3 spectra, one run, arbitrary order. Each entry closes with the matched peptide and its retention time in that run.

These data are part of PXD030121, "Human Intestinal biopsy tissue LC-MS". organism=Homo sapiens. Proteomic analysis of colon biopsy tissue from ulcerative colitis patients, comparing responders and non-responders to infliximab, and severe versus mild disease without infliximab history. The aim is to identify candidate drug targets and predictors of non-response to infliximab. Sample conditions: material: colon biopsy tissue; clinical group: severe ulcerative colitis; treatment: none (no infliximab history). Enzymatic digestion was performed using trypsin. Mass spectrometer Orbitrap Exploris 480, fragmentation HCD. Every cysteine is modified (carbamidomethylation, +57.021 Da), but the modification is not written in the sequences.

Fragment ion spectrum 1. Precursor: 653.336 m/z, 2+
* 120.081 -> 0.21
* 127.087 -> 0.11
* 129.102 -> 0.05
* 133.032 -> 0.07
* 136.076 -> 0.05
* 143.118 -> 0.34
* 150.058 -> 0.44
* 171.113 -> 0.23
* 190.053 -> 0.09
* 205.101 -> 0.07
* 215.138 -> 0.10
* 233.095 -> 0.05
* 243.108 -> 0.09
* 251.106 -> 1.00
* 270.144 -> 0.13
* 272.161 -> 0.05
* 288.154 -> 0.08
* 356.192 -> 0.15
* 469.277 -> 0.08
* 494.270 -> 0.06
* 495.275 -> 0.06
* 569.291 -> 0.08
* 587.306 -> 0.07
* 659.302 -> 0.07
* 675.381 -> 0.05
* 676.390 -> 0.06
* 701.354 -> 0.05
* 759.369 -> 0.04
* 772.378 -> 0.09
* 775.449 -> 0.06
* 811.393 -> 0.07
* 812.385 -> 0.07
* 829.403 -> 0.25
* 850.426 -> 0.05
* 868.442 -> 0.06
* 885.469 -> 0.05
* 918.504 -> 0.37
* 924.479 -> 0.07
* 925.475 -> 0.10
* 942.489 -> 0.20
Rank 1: AVTDSINQLITM (99%)
What each peak is: 143.118 a2+ | 150.058 y1+ | 171.113 b2+ | 215.138 IT internal | 233.095 y2-H2O+ | 243.108 NQ internal | 251.106 y2+ | 272.161 b3+ | 356.192 INQ internal | 469.277 INQL internal | 569.291 b6-H2O+ | 587.306 b6+ | 701.354 b7+ | 811.393 b8-H2O+ | 812.385 b8-NH3+ | 829.403 b8+ | 924.479 b9-H2O+ | 942.489 b9+
Recorded at 78.2 min

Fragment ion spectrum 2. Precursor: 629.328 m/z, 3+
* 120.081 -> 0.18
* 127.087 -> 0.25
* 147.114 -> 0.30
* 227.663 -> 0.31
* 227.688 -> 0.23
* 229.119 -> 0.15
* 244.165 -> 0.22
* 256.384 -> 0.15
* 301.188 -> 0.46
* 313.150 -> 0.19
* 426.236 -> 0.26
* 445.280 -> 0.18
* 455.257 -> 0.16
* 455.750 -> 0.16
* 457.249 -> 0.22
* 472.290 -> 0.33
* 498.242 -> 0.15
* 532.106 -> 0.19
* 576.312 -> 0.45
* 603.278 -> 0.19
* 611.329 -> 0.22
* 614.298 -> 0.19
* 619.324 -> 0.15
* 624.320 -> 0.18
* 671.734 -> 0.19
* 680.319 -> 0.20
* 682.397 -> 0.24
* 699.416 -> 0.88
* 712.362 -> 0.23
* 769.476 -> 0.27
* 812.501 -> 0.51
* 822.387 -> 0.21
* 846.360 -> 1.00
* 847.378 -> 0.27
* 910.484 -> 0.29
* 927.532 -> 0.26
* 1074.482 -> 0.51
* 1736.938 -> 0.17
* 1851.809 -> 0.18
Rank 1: SPQISMSDIDLNLK(+43.01)GPK (90%)
What each peak is: 147.114 y1+ | 229.119 DI internal | 244.165 y2+ | 301.188 y3+ | 313.150 b3+ | 426.236 b4+ | 455.750 y8-NH3++ | 472.290 y4+ | 682.397 y6-NH3+ | 699.416 y6+ | 812.501 y7+ | 927.532 y8+ | 1074.482 b10+
Recorded at 69.1 min

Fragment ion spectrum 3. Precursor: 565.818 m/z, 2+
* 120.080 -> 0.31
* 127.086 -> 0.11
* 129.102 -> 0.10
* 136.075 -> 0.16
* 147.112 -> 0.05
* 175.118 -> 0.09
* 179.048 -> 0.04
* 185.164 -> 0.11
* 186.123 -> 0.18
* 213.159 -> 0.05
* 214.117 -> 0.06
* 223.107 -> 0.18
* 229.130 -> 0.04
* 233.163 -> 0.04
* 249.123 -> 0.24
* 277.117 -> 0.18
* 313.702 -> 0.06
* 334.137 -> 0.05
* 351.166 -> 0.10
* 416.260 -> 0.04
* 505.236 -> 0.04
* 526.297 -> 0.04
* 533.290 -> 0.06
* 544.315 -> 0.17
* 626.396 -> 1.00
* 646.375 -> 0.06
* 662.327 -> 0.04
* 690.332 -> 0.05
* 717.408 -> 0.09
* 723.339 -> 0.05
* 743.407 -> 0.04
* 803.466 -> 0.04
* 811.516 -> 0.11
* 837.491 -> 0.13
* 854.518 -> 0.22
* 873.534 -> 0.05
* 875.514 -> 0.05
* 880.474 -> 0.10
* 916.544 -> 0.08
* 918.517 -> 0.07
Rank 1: FEGK(+43.01)PLLQR (90%)
What each peak is: 120.080 imm(F) | 175.118 y1+ | 229.130 GK(+43.01) internal | 249.123 a2+ | 277.117 b2+ | 313.702 y5++ | 334.137 b3+ | 416.260 y3+ | 505.236 b4+ | 626.396 y5+ | 837.491 y7-NH3+ | 854.518 y7+
Recorded at 35.3 min